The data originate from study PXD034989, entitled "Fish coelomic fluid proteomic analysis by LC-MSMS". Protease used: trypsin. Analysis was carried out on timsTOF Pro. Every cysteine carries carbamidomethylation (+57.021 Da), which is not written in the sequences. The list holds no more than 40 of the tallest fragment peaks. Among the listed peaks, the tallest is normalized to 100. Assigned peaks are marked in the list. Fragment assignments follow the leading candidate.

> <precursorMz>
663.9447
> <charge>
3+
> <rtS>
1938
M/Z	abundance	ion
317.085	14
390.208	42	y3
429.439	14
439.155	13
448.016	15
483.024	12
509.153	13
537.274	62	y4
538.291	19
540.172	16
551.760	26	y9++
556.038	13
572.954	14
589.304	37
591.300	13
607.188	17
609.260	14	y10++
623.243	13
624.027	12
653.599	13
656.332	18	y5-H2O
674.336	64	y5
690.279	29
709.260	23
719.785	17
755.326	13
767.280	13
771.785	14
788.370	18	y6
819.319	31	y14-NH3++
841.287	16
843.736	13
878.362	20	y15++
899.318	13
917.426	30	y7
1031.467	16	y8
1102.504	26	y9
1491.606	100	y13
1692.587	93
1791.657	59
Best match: SFTYGGCDANENHFNTR
How sure: firm
Other candidates: none in contention
PTMs: only the fixed ones
Molecular formula: C83H116N26O30S
Precursor error: +2.6 ppm
Explained intensity: 46%
Bonds covered: 10 of 16
From protein: Serine peptidase inhibitor, Kunitz type, 2 (spint2, A0A8C9ZNQ5)
Residues: 178-194